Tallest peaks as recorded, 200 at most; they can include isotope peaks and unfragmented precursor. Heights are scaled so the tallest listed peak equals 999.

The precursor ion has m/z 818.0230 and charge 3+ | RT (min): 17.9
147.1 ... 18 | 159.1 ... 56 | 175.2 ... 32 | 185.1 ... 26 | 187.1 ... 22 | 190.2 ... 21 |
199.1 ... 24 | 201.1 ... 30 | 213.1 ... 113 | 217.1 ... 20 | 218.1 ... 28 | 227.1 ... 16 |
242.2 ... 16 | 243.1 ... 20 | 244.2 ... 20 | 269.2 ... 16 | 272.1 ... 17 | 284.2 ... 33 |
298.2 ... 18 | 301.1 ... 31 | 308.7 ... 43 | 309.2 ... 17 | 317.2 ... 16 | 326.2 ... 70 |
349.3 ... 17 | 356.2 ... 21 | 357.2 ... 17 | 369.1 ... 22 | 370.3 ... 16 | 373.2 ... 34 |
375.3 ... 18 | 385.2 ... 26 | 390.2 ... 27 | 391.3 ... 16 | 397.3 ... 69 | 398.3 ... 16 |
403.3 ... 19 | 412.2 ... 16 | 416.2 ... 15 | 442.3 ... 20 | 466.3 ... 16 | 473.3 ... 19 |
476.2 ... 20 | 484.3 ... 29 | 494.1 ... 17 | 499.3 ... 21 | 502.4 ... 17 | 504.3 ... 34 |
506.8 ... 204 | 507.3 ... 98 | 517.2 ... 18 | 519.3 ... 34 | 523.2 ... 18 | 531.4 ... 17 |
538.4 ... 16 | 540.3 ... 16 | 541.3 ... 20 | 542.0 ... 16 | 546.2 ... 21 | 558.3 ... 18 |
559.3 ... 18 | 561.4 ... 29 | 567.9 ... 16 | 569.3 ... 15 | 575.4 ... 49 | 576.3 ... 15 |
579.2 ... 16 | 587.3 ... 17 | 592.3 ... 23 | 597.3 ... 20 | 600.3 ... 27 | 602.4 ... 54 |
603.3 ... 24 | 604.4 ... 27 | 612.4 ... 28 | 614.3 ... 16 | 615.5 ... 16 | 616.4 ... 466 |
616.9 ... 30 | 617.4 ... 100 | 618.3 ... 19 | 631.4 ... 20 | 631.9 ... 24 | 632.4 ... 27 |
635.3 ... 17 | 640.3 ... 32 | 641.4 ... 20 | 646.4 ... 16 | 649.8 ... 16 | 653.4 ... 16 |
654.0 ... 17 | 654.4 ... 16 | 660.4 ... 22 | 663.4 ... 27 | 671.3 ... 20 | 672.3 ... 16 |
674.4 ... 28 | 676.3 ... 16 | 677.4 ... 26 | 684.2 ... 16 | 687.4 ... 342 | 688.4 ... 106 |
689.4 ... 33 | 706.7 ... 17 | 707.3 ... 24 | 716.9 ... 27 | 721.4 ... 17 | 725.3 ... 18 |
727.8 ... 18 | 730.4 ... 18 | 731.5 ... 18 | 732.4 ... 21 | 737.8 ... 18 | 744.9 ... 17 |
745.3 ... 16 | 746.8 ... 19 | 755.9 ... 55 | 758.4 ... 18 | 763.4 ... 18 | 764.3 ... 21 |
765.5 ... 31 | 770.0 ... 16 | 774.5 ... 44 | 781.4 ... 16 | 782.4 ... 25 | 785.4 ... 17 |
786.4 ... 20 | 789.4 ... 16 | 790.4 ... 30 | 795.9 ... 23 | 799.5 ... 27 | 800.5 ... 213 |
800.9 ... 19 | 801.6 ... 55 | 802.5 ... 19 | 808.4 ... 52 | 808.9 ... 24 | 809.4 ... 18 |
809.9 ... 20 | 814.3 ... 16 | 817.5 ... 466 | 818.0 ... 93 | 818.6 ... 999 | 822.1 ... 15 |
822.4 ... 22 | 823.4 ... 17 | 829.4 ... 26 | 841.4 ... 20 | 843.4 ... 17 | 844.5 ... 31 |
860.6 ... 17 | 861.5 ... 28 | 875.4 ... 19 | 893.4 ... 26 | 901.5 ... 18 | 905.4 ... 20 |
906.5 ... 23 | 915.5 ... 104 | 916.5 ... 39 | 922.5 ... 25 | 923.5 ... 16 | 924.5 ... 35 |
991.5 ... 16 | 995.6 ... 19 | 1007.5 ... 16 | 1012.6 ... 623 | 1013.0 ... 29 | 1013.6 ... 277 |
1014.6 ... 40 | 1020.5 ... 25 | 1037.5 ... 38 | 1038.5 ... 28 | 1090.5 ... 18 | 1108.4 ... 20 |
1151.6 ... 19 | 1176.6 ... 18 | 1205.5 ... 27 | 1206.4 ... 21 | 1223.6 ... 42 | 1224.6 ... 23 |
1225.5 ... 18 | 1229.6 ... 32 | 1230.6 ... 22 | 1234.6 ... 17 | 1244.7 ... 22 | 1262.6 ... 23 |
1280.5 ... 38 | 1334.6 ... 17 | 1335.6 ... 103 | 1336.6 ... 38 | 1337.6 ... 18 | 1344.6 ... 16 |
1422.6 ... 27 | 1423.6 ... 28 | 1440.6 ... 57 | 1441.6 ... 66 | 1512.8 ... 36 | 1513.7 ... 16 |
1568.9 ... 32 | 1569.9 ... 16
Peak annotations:
* 175.2 = y1 +R
* 616.4 = y5
* 687.4 = y6 +A
* 800.5 = y7 +I
* 915.5 = y8 +D
* 1012.6 = y9 +P
* 506.8 = y9^2
* 1229.6 = y11 +GC[Carbamidomethyl]
* 1344.6 = y12 +D
* 217.1 = b2 +ES
* 403.3 = b3 +W
* 517.2 = b4 +N
* 808.4 = b6 +KY
* 922.5 = b7 +N
* 1037.5 = b8 +D
* 1108.4 = b9 +A
* 1223.6 = b10 +D
* 1280.5 = b11 +G
* 1440.6 = b12 +C[Carbamidomethyl]
* 375.3 = a3
* 159.1 = W immonium
* 688.4 = y6 13C
* 916.5 = y8 13C
* 923.5 = b7 13C
* 1038.5 = b8 13C
* 1224.6 = b10 13C
* 1230.6 = y11 13C
Match: ESWNKYNDADGC[Carbamidomethyl]PDIAPEQSR [0.99]
Modified residues: carbamidomethylation on C12
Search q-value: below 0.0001
From protein: AAA ATPase containing von Willebrand factor type A (VWA) domain (Nmar_1528, A9A4X0)
Protein positions: 736-756

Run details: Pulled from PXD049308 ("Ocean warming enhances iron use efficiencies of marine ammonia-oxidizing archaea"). Organism: Nitrosopumilus maritimus SCM1. Sample details: strain: SCM1; material: whole cells; medium: trace metal clean medium with 1 mM ammonia. enzyme=trypsin. Acquisition was done on Orbitrap Fusion. Expect fragment mass errors of up to 0.5 m/z.